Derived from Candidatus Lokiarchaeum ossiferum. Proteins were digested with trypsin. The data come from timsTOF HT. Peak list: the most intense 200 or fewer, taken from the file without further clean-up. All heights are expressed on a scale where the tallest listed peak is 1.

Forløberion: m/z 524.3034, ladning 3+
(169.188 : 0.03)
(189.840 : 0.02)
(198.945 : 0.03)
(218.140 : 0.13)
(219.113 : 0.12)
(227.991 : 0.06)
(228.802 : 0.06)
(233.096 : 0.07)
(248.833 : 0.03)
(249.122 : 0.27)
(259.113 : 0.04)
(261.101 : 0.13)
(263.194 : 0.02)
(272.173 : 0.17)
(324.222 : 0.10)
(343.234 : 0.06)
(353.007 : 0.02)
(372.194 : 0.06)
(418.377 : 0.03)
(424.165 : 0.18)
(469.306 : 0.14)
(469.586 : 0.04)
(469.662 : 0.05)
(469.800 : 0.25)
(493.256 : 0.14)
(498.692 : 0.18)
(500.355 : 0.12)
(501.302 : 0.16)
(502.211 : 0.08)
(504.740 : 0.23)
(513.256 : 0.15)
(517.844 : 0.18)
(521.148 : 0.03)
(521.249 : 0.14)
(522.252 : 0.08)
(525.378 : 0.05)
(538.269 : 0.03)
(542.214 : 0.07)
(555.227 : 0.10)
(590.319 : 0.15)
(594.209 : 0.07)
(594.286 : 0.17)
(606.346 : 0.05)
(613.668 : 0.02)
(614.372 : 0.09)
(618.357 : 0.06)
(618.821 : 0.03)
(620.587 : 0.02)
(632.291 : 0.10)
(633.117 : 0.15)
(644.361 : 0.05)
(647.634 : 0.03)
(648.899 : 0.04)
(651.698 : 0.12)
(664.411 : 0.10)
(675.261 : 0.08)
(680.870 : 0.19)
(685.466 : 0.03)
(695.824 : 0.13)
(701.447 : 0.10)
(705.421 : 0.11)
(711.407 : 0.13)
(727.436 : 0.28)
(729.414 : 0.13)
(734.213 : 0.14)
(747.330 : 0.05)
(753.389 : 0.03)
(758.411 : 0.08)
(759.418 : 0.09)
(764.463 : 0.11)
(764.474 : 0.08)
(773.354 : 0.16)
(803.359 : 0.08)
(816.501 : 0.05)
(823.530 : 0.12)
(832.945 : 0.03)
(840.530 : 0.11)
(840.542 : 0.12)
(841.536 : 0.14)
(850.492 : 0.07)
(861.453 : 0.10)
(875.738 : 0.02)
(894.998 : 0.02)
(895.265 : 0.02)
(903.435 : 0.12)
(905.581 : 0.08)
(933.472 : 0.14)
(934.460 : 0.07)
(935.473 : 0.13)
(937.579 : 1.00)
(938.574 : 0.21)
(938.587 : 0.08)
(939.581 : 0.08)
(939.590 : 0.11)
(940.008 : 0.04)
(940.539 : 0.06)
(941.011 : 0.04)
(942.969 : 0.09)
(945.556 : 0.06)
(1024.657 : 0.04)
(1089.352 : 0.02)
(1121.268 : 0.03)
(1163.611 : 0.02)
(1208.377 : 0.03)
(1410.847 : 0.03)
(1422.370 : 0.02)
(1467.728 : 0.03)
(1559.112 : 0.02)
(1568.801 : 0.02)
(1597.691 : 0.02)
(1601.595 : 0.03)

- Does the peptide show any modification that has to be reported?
  No, there is none to report.

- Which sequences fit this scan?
  IMEFLPLIDRPVK
Confidence in the match: 99%

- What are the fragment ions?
  - 343.234: y3
- 614.372: y5
- 727.436: y6
- 840.530: y7
- 937.579: y8
- 729.414: y12^2+
- 521.249: b4
- 522.252: b4 isotope
- 938.587: y8 isotope

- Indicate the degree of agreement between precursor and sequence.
  The error is -4.4 ppm, given a calculated m/z of 524.3057.

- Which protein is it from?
  V-type proton ATPase subunit E (NEF87_004139, A0ABY6HZ61), residues 116 to 128.

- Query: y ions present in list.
  y3, y5, y6, y7, y8 and y12.